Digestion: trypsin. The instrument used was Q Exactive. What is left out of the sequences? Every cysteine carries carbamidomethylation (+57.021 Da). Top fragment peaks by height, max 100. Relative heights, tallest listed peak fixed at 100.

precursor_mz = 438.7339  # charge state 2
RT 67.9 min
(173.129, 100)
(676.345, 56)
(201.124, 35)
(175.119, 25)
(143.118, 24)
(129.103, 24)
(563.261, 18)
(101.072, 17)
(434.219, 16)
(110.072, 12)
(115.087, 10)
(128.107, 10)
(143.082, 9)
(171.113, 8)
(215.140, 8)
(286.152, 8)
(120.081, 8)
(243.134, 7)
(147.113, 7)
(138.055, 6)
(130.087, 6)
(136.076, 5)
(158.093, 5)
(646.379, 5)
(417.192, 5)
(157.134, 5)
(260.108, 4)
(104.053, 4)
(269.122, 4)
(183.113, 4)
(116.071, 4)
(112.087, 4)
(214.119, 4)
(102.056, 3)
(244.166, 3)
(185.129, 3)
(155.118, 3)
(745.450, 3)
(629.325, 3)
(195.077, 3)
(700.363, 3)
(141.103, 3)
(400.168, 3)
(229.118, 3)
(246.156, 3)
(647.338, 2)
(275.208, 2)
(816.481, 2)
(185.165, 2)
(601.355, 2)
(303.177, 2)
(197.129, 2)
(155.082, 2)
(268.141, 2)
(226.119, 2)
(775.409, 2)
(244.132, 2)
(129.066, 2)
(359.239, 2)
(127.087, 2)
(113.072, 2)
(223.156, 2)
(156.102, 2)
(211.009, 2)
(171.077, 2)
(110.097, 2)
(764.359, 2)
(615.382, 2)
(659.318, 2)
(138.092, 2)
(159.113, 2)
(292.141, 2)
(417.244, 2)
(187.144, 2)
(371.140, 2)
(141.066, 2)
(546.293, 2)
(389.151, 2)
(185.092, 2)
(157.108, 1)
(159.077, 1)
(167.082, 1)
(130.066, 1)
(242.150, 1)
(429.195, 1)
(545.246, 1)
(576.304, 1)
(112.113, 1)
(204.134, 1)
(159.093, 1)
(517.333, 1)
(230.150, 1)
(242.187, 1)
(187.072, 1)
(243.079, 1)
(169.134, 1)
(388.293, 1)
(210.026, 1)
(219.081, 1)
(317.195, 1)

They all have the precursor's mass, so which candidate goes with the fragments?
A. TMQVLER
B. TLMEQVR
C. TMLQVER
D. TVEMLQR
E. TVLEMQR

Select E (TVLEMQR).

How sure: 99%
Peak identities:
mz,ion
101.072,Q immonium
102.056,E immonium
104.053,M immonium
112.087,R-17 immonium
157.108,y1-18
158.093,y1-17
173.129,a2
175.119,y1
183.113,b2-18
201.124,b2
215.140,int(LE-28)
243.134,int(LE)
260.108,int(MQ)
286.152,y2-17
303.177,y2
371.140,int(EMQ-18)
389.151,int(EMQ)
417.192,y3-17
434.219,y3
545.246,y4-18
563.261,y4
659.318,y5-17
676.345,y5
775.409,y6